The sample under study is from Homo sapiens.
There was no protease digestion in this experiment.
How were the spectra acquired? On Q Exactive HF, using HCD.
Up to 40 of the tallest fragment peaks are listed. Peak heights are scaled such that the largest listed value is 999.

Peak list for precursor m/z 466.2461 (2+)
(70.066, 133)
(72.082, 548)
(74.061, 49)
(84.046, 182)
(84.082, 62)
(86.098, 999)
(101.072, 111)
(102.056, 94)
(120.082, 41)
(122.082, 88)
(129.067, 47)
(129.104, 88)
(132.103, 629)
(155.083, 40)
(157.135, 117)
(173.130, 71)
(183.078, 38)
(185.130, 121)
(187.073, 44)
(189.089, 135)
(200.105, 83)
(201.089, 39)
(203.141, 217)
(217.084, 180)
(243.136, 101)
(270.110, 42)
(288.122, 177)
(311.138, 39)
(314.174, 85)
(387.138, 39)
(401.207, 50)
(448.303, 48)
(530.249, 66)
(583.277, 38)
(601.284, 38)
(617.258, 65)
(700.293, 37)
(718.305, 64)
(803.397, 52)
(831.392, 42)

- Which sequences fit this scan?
  SEALEAQAL
Confidence: 95%

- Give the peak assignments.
  86.098: L/I immonium, 132.103: y1, 203.141: y2, 84.046: E-H2O immonium, 217.084: b2, 288.122: b3, 189.089: a2, 185.130: y2-H2O, 101.072: Q immonium, 243.136: LE internal, 102.056: E immonium, 314.174: y3-NH3, 200.105: AQ internal, 530.249: b5, 401.207: b4, 270.110: b3-H2O, 201.089: EA internal, 583.277: b6-H2O, 601.284: b6, 183.078: EA-H2O internal

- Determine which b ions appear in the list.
  b2, b3, b4, b5 and b6.

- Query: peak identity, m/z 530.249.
  m/z 530.249 is identified as b5, representing the first 5 residues (SEALE), charge 1+.

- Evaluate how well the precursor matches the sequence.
  Error in ppm: +12.7 (calculated m/z 466.2402).

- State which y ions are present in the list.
  y1 and y2.